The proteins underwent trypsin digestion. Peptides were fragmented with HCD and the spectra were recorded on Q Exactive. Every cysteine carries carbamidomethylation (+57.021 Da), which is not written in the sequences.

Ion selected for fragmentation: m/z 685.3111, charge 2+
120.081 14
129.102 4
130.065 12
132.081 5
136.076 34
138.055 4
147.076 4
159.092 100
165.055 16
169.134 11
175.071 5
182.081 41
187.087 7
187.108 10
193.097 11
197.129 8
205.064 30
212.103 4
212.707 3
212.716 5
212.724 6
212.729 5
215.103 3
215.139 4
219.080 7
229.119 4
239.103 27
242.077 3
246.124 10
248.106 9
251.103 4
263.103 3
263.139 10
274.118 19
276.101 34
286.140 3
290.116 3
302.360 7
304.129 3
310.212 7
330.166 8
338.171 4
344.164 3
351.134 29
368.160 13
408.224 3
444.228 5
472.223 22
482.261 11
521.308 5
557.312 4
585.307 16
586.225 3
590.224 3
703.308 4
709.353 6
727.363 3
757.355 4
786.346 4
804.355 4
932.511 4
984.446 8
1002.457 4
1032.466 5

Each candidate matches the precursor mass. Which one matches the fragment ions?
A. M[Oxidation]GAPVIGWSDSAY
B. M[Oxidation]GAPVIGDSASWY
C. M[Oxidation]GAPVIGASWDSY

B
b and y ions that find a matching peak: 5 for A, 8 for B and 5 for C.

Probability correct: 99%
Fragment ions: 136.076 imm. Y | 159.092 imm. W | 169.134 internal PV-CO | 182.081 y1 | 197.129 internal PV | 205.064 b2 | 212.103 b3-CH4SO | 246.124 internal SW-CO | 248.106 a3 | 274.118 internal SW | 276.101 b3 | 286.140 internal IGD | 310.212 internal PVI | 368.160 y2 | 408.224 b5-CH4SO | 444.228 a5 | 472.223 b5 | 482.261 internal PVIGD | 521.308 b6-CH4SO | 557.312 a6 | 585.307 b6 | 757.355 b8 | 984.446 b11-H2O | 1002.457 b11